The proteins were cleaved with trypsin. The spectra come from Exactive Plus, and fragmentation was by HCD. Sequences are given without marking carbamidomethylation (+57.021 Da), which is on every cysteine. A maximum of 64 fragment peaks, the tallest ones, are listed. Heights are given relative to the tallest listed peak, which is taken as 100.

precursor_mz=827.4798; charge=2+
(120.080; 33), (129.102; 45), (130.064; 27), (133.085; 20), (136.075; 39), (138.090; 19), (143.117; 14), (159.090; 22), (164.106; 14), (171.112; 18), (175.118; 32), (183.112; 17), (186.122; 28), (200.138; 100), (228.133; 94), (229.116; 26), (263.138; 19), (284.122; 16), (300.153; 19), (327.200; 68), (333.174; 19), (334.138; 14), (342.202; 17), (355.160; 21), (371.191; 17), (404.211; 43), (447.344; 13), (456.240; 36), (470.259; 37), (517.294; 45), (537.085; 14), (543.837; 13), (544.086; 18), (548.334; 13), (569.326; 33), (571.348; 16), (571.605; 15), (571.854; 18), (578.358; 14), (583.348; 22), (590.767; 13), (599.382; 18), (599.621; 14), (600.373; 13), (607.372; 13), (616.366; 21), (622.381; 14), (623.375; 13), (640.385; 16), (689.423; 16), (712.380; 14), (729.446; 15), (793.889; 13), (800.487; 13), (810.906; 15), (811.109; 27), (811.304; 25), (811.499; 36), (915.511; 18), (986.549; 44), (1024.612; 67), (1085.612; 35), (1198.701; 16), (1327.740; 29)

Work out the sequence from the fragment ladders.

Neutral precursor mass: 1652.945 Da, from m/z 827.4798 at charge 2+.

With water plus a proton (19.018) as the starting point, the y ladder from the C-terminus reads:
y 333.174: +314.156 = possibly K + W, or Q + W (order not shown)
y 404.211: +71.037 = A
y 517.294: +113.083 = L/I
y 616.366: +99.072 = V
y 729.446: +113.080 = L/I
y 800.487: +71.041 = A
y 915.511: +115.024 = D
y 986.549: +71.038 = A
y 1085.612: +99.063 = V
y 1198.701: +113.089 = L/I
y 1327.740: +129.039 = E
From the final y ion to the full peptide (MH+): 326.21 = an unread stretch

b ladder (N-terminus first), start = proton (1.007):
b2 228.133: +227.126 = possibly A + R, or L/I + N, or Q + V (order not shown)
b3 327.200: +99.067 = V
b4 456.240: +129.040 = E
b5 569.326: +113.086 = L/I

These steps get as far as [227.126 Da]VELVADALVLA[314.156 Da], leaving the gaps open. Any L could be I.

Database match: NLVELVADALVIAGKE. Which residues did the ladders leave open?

NL accounts for the 227.126 gap (calc. 227.127).
GKE accounts for the 314.156 gap (calc. 314.159).
Its calculated mass is 1652.935 Da, and the precursor gives 1652.945.

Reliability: 90%
Annotation:
| m/z | ion |
|---|---|
| 333.174 | y3 |
| 404.211 | y4 |
| 517.294 | y5 |
| 616.366 | y6 |
| 729.446 | y7 |
| 800.487 | y8 |
| 915.511 | y9 |
| 986.549 | y10 |
| 1085.612 | y11 |
| 1198.701 | y12 |
| 1327.740 | y13 |
| 228.133 | b2 |
| 327.200 | b3 |
| 456.240 | b4 |
| 569.326 | b5 |
| 200.138 | a2 |
| 300.153 | int(DAL) |
| 342.202 | int(LVE) |
| 371.191 | int(ADAL) |